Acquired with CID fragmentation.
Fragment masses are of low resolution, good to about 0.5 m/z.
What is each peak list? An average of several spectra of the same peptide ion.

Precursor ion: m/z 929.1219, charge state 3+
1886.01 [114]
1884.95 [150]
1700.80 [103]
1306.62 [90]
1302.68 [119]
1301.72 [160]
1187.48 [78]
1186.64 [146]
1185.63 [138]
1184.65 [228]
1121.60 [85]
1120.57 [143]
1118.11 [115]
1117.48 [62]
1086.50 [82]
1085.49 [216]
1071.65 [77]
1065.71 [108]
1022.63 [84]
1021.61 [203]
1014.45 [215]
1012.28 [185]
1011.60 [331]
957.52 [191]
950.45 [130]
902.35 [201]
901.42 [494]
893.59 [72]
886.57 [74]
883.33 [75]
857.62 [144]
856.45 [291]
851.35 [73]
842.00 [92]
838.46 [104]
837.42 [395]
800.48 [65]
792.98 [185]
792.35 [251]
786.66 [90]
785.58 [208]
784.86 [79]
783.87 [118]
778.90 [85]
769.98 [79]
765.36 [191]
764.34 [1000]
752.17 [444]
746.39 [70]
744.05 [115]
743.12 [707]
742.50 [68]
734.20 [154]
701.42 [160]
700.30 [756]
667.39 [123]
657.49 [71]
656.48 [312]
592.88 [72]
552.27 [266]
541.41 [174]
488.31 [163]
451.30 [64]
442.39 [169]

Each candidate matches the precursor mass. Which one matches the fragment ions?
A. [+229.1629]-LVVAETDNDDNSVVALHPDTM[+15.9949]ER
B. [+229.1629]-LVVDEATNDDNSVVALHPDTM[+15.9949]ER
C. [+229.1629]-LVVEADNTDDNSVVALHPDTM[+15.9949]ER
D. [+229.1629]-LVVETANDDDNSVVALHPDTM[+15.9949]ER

(B)
b and y ions matched in the spectrum: 24 for A, 26 for B, 24 for C and 22 for D.

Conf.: 0.99
Marked peaks:
442.39: b_2
541.41: b_3
552.27: y_4
592.88: y_10^2
656.48: b_4
657.49: b_4 isotope
667.39: y_5
743.12: y_13^2
746.39: y_6-H2O
752.17: b_12^2
764.34: y_6
765.36: y_6 isotope
785.58: b_5
786.66: b_5 isotope
792.35: b_13-H2O^2 or y_14-NH3^2
800.48: y_14^2
842.00: b_14-H2O^2
851.35: b_14^2
856.45: b_6
857.62: b_6 isotope
883.33: y_7-H2O
886.57: b_15^2
901.42: y_7
902.35: y_7 isotope
957.52: b_7
1011.60: b_17^2
1014.45: y_8
1065.71: y_19^2
1071.65: b_8
1085.49: y_9
1086.50: y_9 isotope
1117.48: b_19^2
1184.65: y_10
1185.63: y_10 isotope
1186.64: b_9
1187.48: b_9 isotope
1301.72: b_10
1302.68: b_10 isotope
1306.62: b_22^2
1700.80: b_14
1884.95: b_16
1886.01: b_16 isotope